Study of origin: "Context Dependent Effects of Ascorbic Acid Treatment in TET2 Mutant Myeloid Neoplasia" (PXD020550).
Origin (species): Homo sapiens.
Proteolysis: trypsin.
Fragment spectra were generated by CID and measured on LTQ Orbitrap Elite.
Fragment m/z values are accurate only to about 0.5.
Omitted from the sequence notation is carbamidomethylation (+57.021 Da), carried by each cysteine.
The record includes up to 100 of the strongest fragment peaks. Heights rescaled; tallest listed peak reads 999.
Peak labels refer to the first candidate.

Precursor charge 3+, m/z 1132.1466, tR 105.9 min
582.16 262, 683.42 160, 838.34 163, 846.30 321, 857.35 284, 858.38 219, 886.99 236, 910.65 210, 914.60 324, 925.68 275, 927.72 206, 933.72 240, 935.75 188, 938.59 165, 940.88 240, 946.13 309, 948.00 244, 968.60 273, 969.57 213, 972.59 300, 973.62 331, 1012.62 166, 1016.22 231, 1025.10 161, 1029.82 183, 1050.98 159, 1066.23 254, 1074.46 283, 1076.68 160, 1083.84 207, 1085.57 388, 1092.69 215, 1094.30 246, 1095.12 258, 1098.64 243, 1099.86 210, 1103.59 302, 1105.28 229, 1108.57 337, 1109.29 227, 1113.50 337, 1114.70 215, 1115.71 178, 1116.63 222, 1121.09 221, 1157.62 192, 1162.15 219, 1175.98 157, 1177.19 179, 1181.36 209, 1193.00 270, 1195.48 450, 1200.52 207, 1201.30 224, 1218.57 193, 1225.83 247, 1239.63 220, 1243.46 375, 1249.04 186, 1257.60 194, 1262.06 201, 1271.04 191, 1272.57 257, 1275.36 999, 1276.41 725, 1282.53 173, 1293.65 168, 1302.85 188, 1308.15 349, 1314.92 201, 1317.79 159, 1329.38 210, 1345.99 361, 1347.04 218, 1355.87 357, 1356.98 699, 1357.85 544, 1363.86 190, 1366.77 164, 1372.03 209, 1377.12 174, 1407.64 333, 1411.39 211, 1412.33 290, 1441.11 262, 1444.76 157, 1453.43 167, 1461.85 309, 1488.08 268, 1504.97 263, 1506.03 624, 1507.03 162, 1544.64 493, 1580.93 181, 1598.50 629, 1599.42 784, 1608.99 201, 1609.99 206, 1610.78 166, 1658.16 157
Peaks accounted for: y4 (582.16); y6 (846.30); y17^2 (1094.30); y21^2 (1345.99); y22^2 (1411.39); y23^2 (1461.85); y25^2 (1598.50); y26^3 (1108.57); b20^2 (1225.83); b21^2 (1275.36); b22^2 (1356.98); b23^2 (1407.64); b25^2 (1544.64); b26^2 (1608.99); y16^2 or b25^3 (1029.82); y8-H2O or b18^2 (1074.46)
Plausible peptides:
- AQWSTMCMLVELHTQSQDRFVYTCNEC (0.90)
Molecular formula: C142H216N40O47S5
Theoretical neutral mass: 3393.4345 Da
Intensity explained: 23%
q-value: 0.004
Source protein: Histone acetyltransferase p300 (EP300, Q09472)
Species: Homo sapiens
Observed mass: 3393.418 Da